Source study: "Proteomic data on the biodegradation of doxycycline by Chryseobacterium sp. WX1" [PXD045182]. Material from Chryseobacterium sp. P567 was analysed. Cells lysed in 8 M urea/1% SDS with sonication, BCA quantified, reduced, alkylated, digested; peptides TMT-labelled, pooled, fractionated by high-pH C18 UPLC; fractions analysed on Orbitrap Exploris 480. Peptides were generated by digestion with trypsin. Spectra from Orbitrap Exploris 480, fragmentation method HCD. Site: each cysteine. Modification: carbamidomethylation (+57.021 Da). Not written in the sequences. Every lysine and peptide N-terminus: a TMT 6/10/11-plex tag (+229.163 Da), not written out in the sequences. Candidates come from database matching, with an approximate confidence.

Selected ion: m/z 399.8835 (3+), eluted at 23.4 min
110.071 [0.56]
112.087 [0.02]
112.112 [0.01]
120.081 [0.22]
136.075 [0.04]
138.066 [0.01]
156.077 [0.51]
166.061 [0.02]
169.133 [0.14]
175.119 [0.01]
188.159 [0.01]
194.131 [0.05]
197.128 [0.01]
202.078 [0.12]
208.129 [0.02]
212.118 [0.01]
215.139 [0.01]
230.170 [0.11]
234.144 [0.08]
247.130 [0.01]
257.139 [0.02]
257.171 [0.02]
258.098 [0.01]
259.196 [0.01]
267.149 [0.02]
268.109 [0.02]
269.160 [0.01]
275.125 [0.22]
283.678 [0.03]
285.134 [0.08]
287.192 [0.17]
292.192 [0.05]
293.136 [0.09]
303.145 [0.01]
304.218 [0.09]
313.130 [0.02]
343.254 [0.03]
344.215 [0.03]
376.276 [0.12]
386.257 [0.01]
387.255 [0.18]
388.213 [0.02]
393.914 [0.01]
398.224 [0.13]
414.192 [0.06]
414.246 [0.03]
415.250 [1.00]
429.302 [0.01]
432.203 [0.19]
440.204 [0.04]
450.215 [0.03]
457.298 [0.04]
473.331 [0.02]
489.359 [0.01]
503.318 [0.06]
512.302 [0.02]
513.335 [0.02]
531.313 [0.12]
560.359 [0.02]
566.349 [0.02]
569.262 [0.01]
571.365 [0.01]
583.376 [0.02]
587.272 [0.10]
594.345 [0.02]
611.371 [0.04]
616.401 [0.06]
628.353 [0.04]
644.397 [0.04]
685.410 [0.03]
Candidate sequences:
* GQPVFFHH 99%
Mods: only the fixed ones; Calculated mass: 1196.6294 Da; Peptide ends: one end was not made by the enzyme
Marked peaks:
110.071 imm. H
120.081 imm. F
138.066 y1-H2O
156.077 y1
169.133 int(PV-CO)
197.128 int(PV)
230.170 intact tag
257.139 int(FH-CO)
259.196 a1
275.125 y2-H2O
285.134 int(FH)
287.192 b1
293.136 y2
387.255 a2
398.224 b2-NH3
415.250 b2
432.203 int(FFH)
440.204 y3
512.302 b3
569.262 y4-H2O
583.376 a4
587.272 y4
594.345 b4-NH3
611.371 b4